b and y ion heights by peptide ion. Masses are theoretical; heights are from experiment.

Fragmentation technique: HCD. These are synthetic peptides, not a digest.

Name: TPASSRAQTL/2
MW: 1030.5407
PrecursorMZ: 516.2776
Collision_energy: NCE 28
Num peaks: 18
132.102 3 y1+
199.108 20 b2+
233.150 13 y2+
270.145 11 b3+
357.177 4 b4+
400.206 15 b8++
417.227 3 y8++
450.730 16 b9++
465.754 100 y9++
588.346 3 y5+
600.310 2 b6+
671.347 2 b7+
675.378 13 y6+
762.410 37 y7+
799.406 12 b8+
833.448 53 y8+
900.453 3 b9+
930.500 8 y9+

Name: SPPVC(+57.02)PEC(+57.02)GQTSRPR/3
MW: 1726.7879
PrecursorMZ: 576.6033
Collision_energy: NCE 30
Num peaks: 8
185.092 13 b2+
272.172 1 y2+
282.145 3 b3+
481.235 3 y8++
594.283 18 y10++
674.298 21 y11++
723.832 13 y12++
772.359 100 y13++

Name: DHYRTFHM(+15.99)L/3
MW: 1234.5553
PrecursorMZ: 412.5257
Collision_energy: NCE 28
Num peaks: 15
132.102 14 y1+
253.093 55 b2+
279.137 18 y2+
286.632 5 b4++
337.156 4 b5++
410.690 12 b6++
479.220 100 b7++
492.242 25 y7++
552.738 12 b8++
560.771 3 y8++
572.258 2 b4+
664.312 1 y5+
673.305 5 b5+
820.374 39 b6+
957.433 4 b7+

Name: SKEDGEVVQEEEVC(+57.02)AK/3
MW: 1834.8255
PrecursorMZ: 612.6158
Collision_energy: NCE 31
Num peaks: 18
147.113 49 y1+
173.092 11 b3++
216.134 13 b2+
218.150 21 y2+
345.177 8 b3+
373.172 5 b7++
378.181 52 y3+
460.204 9 b4+
477.249 30 y4+
606.292 34 y5+
646.268 50 b6+
735.334 46 y6+
745.336 100 b7+
746.335 42 y13++
844.405 33 b8+
864.377 66 y7+
972.463 5 b9+
992.435 36 y8+

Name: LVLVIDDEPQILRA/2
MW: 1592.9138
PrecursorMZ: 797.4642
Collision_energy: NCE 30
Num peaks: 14
213.160 100 b2+
326.244 86 b3+
359.240 12 y3+
425.312 27 b4+
472.324 4 y4+
538.396 2 b5+
585.312 2 y10++
697.436 44 y6+
826.478 20 y7+
941.505 21 y8+
1056.532 51 y9+
1169.616 63 y10+
1268.684 22 y11+
1381.769 14 y12+

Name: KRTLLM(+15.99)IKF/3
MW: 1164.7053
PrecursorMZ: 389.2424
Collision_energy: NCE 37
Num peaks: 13
166.086 90 y1+
193.629 7 b3++
250.171 10 b4++
285.203 10 b2+
294.181 100 y2+
306.713 10 b5++
380.231 3 b6++
386.251 17 b3+
407.265 14 y3+
499.335 34 b4+
554.301 17 y4+
612.419 28 b5+
759.455 14 b6+

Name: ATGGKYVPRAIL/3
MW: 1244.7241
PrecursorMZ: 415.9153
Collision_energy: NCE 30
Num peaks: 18
132.102 39 y1+
173.092 15 b2+
245.186 2 y2+
285.192 7 y5++
415.230 10 b5+
465.761 10 b9++
472.324 2 y4+
480.305 5 y8++
501.280 8 b10++
508.816 5 y9++
537.327 18 y10++
557.822 5 b11++
569.377 100 y5+
578.293 15 b6+
587.851 20 y11++
668.445 21 y6+
677.362 3 b7+
831.509 35 y7+